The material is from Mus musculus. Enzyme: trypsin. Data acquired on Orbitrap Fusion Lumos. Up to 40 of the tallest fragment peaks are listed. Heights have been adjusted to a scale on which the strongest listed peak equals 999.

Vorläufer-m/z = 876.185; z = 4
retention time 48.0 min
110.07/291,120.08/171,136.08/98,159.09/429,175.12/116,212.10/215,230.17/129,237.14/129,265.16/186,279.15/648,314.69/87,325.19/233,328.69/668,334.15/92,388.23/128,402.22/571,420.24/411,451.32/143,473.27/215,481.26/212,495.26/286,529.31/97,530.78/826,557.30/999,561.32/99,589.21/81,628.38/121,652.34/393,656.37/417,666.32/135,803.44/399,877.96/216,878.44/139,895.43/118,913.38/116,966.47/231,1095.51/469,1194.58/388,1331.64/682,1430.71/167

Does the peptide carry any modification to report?
Yes - a TMTpro tag on the N-terminus.

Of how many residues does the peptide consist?
Its length is 29 residues.

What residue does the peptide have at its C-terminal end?
It is arginine (R).

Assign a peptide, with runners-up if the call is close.
* (tmtpro)-DHVFWAVSGVDDDPNLVHVEAQDLSGGYR (0.99)

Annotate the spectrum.
imm. H 110.07 | imm. F 120.08 | imm. Y 136.08 | imm. W 159.09 | y1 175.12 | internal-PN 212.10 | internal-HV 237.14 | b2++ 279.15 | internal-PNL 325.19 | b3++ 328.69 | internal-FW 334.15 | b4++ 402.22 | b1 420.24 | b5++ 495.26 | a2 529.31 | b6++ 530.78 | b2 557.30 | internal-PNLVH 561.32 | a3 628.38 | y6 652.34 | b3 656.37 | y12++ 666.32 | b4 803.44 | y16++ 877.96 | y8 895.43 | y9 966.47 | y10 1095.51 | y11 1194.58 | y12 1331.64 | y13 1430.71

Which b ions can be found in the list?
b1, b2, b3, b4, b5 and b6.